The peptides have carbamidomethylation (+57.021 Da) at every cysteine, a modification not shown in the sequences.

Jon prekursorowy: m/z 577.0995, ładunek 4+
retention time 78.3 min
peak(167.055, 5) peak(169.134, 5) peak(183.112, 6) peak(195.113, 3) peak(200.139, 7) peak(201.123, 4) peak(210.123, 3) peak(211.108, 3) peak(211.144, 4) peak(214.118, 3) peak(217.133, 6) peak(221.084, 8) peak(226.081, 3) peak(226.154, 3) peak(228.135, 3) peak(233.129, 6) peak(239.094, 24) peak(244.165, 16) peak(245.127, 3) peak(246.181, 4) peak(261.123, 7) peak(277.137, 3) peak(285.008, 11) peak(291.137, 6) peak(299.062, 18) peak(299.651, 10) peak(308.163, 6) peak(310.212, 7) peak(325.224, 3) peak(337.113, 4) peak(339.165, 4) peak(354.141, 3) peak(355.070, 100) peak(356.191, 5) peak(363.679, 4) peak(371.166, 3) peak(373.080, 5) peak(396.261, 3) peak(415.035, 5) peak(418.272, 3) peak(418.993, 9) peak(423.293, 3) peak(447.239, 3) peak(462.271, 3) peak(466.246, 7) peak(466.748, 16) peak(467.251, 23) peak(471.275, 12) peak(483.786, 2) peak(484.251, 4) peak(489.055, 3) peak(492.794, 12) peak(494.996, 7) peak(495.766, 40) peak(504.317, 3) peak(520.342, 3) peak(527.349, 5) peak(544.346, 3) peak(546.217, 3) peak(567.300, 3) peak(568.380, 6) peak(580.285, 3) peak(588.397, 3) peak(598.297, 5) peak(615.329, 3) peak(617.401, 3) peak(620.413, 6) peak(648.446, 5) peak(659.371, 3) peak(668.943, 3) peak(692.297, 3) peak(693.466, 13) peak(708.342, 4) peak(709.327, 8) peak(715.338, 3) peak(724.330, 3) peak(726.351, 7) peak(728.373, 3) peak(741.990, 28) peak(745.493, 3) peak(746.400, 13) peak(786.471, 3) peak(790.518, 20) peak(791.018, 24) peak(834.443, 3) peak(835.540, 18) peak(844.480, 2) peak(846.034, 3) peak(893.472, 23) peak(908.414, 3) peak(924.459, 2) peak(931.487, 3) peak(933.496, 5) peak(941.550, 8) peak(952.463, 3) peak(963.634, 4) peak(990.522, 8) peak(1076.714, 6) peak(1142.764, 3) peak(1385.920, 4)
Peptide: QVQQNQPPPIVIKPVAPVKPK, near certain, 99%
Modifications: none
Molecular formula: C107H181N29O27
Calculated monoisotopic mass: 2304.3682 Da
Mass error: +0.3 ppm
Cleavages seen: 13 of 20
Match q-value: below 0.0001
Source protein: Uncharacterized protein aq_1894 (aq_1894, O67734)
Protein's organism: Aquifex aeolicus
Fragment assignments: 200.14 = a2, 210.12 = b2-H2O, 211.11 = b2-NH3, 226.15 = y2-H2O, 228.14 = b2, 244.17 = y2, 310.21 = internal PIV, 325.22 = internal KPV, 339.17 = b3-NH3, 356.19 = b3, 371.17 = internal QQN, 396.26 = internal KPVA, 418.27 = y8++, 423.29 = internal PIVI, 466.25 = b4-H2O, 484.25 = b4, 495.00 = y14+++, 504.32 = internal PPPIV, 527.35 = y15+++, 568.38 = y5, 580.29 = b5-H2O, 588.40 = y11++, 598.30 = b5, 617.40 = internal PPPIVI, 648.45 = internal PPIVIK, 693.47 = y13++, 708.34 = b6-H2O, 709.33 = b6-NH3, 726.35 = b6, 741.99 = y14++, 790.52 = y15++, 791.02 = y15++ isotope, 835.54 = y8, 846.03 = y16-NH3++, 963.63 = y9, 1076.71 = y10, 1385.92 = y13

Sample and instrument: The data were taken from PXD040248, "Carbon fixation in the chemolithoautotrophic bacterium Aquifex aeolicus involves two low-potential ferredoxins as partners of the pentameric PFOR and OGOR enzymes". Species sampled: Aquifex aeolicus. Experimental condition: strain: VF5; material: cells; medium: SME mineral medium with thiosulfate under H2/CO2; time: late exponential phase; extract: total protein extract (5% SDS), S-Trap digestion. Proteins were subjected to digestion with trypsin. Instrument: Q Exactive (fragmentation by HCD).